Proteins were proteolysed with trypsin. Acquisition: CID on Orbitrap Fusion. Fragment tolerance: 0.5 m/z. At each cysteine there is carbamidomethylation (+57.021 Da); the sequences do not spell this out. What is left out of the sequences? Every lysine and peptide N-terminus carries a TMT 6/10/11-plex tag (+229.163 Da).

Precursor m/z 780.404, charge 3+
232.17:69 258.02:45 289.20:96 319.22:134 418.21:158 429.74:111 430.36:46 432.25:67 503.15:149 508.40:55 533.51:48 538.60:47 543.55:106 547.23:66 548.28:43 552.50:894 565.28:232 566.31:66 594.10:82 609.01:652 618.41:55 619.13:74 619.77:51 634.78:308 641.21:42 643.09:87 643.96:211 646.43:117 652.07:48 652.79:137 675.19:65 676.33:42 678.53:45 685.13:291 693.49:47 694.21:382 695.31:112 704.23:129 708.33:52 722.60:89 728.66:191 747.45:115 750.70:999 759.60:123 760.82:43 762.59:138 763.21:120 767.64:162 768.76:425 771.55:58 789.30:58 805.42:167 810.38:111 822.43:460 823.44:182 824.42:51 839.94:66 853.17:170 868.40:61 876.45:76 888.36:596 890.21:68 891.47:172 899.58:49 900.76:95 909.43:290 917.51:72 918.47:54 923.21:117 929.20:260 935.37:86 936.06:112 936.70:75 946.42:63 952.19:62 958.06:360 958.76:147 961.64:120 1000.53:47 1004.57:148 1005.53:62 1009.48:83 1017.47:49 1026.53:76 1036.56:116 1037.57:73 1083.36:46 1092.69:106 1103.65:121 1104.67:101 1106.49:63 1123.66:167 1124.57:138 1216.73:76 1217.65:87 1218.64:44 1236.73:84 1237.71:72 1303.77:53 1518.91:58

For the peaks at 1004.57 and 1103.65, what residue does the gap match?
Gap: 99.08 | Match: valine (V) | Residue mass: 99.07

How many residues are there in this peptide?
It has 18 residues.

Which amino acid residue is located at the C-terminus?
Residue: arginine (R).

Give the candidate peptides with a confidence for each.
SDTLTEQVLSTLQEFENR [confident]

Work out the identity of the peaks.
y2 at 289.20, y3 at 418.21, b2 at 432.25, y4-H2O at 547.23, b8++ at 552.50, y4 at 565.28, y4 13C at 566.31, b9++ at 609.01, a4 at 618.41, b4 at 646.43, b10++ at 652.79, y5 at 694.21, y5 13C at 695.31, b5 at 747.45, b12-H2O++ at 750.70, b12++ at 759.60, y6-NH3 at 805.42, y6 at 822.43, b6 at 876.45, b14++ at 888.36, y7-H2O at 917.51, y7 at 935.37, b15++ at 961.64, b7 at 1004.57, b7 13C at 1005.53, y8 at 1036.56, y8 13C at 1037.57, b8 at 1103.65, b8 13C at 1104.67, y9-NH3 at 1106.49, y9 at 1123.66, y9 13C at 1124.57, b9 at 1216.73, y10 at 1236.73, y10 13C at 1237.71, b10 at 1303.77

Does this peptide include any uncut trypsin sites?
Count: 0.

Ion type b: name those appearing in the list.
b2, b4, b5, b6, b7, b8, b9, b10, b12, b14 and b15.

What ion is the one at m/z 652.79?
What appears at m/z 652.79 is b10++, namely the first 10 residues (SDTLTEQVLS), charge 2+.